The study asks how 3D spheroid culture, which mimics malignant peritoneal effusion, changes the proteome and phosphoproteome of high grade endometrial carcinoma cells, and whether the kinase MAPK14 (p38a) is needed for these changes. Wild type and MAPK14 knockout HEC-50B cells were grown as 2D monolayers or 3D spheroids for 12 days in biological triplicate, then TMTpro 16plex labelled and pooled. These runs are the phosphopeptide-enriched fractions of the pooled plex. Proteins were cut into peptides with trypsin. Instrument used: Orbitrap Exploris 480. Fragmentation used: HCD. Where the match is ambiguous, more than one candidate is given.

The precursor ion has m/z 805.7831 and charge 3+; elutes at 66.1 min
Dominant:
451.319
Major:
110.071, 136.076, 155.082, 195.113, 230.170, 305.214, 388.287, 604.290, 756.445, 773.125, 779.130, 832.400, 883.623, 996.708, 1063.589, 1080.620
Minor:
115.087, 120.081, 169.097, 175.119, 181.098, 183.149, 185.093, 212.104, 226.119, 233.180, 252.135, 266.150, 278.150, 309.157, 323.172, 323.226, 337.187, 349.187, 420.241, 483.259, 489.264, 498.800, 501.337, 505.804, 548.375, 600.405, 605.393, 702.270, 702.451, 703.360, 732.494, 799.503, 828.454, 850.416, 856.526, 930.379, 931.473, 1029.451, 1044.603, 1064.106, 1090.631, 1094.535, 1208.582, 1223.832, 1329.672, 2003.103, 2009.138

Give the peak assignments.
451.319 y1 +K(+304.21) | 883.623 y2 +K(+304.21) | 996.708 y3 +I | 1223.832 y5 +NI | 420.241 b1 +(+304.21)-D | 702.270 b3 +S(+79.97)D | 930.379 b5 +VE | 1029.451 b6 +V | 799.503 y8-17^2 | 489.264 b2-98 | 604.290 b3-98 | 703.360 b4-98 | 832.400 b5-98 | 931.473 b6-98 | 1094.535 b7-98 | 1208.582 b8-98 | 773.125 prec-98^3 | 136.076 Imm-Y | 305.214 tag ion

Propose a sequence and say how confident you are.
(+304.21)-DS(+79.97)DVEVYNIIK(+304.21)K(+304.21)
Est. probability: 0.99

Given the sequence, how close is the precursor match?
Calculated m/z 805.7833 implies an error of -0.2 ppm.

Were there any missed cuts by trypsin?
1 found, after K11.